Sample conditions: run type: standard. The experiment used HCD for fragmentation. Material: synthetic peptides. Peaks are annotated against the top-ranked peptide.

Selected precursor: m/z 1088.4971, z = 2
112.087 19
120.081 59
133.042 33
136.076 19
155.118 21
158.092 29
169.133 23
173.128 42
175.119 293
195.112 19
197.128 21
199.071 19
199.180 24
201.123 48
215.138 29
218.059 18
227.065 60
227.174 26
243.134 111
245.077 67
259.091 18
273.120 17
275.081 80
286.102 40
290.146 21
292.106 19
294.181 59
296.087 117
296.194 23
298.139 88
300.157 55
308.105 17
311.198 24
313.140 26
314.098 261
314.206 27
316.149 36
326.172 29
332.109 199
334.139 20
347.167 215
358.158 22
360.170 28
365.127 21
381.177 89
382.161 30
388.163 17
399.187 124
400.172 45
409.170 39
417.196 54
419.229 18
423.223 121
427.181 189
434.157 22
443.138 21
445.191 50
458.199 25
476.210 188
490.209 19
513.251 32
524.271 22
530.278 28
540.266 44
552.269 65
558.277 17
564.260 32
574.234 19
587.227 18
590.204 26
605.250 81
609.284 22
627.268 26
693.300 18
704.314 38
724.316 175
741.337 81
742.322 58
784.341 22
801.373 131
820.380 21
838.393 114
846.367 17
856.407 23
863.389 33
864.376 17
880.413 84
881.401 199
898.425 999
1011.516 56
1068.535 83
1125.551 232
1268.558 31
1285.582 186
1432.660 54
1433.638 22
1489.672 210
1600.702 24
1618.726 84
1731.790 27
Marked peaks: [(175.119, "y1 +R"), (290.146, "y2 +D"), (347.167, "y3 +G"), (476.210, "y4 +E"), (605.250, "y5 +E"), (704.314, "y6 +V"), (801.373, "y7 +P"), (898.425, "y8 +P"), (1011.516, "y9 +L"), (1068.535, "y10 +G"), (1125.551, "y11 +G"), (1285.582, "y12 +C[Carbamidomethyl]"), (1432.660, "y13 +F"), (1489.672, "y14 +G"), (1618.726, "y15 +E"), (1731.790, "y16 +L"), (245.077, "b2 +ED"), (332.109, "b3 +S"), (445.191, "b4 +L"), (558.277, "b5 +L"), (158.092, "y1-NH3"), (273.120, "y2-NH3"), (458.199, "y4-H2O"), (784.341, "y7-NH3"), (880.413, "y8-H2O"), (881.401, "y8-NH3"), (1268.558, "y12-NH3"), (1600.702, "y15-H2O"), (227.065, "b2-H2O"), (314.098, "b3-H2O"), (427.181, "b4-H2O"), (540.266, "b5-H2O"), (417.196, "a4"), (530.278, "a5"), (169.133, "internal PV-CO"), (173.128, "internal SL-CO"), (195.112, "internal PP"), (197.128, "internal PV"), (199.180, "internal LL-CO"), (201.123, "internal SL"), (215.138, "internal LE-CO"), (218.059, "internal C[Carbamidomethyl]G"), (227.174, "internal LL"), (243.134, "internal LE"), (259.091, "internal EE"), (275.081, "internal C[Carbamidomethyl]GG"), (294.181, "internal PPV"), (296.194, "internal SLL-H2O"), (298.139, "internal DSL-H2O"), (300.157, "internal LEG"), (308.105, "internal FC[Carbamidomethyl]"), (314.206, "internal SLL"), (316.149, "internal DSL"), (326.172, "internal PVE"), (334.139, "internal EGF"), (358.158, "internal VEE"), (365.127, "internal GFC[Carbamidomethyl]"), (388.163, "internal C[Carbamidomethyl]GGL"), (423.223, "internal PPVE"), (552.269, "internal PPVEE"), (609.284, "internal PPVEEG"), (112.087, "immonium R-NH3"), (120.081, "immonium F"), (133.042, "immonium C(cam)")]
Suggested sequence: EDSLLEGFC[Carbamidomethyl]GGLPPVEEGDR
Reliability: 99%
Chemical formula: C92H142N24O35S | Theoretical neutral mass: 2174.9790 Da | Order not fixed by the main ion series: E1-D2